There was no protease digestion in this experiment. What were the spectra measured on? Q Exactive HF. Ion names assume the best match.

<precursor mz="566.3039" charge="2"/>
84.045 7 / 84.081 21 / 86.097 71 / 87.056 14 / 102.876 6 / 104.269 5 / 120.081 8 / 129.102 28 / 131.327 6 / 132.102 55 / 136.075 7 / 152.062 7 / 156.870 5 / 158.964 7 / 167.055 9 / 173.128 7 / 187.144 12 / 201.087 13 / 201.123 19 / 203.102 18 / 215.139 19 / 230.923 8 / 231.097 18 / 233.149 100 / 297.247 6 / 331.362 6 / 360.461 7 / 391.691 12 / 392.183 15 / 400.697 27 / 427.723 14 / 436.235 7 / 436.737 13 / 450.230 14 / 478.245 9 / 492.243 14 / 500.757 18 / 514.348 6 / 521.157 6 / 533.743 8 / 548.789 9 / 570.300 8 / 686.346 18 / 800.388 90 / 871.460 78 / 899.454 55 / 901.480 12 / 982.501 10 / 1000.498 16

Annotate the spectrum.
  132.102 y1
  233.149 y2
  231.097 b2
  686.346 b6
  800.388 b7
  400.697 b7^2+
  899.454 b8
  450.230 b8^2+
  1000.498 b9
  500.757 b9^2+
  215.139 y2-H2O
  391.691 b7-H2O^2+
  392.183 b7-NH3^2+
  982.501 b9-H2O
  492.243 b9-NH3^2+
  203.102 a2
  871.460 a8
  173.128 int(VT-CO)
  201.123 int(VT)
  84.045 imm. E-H2O
  86.097 imm. L/I
  87.056 imm. N

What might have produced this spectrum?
{"TEERGLNVTL": "very high"}

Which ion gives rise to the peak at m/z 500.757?
Assignment for m/z 500.757: b9^2+, i.e. the first 9 residues (TEERGLNVT), charge 2+.

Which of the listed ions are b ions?
b2, b6, b7, b8 and b9.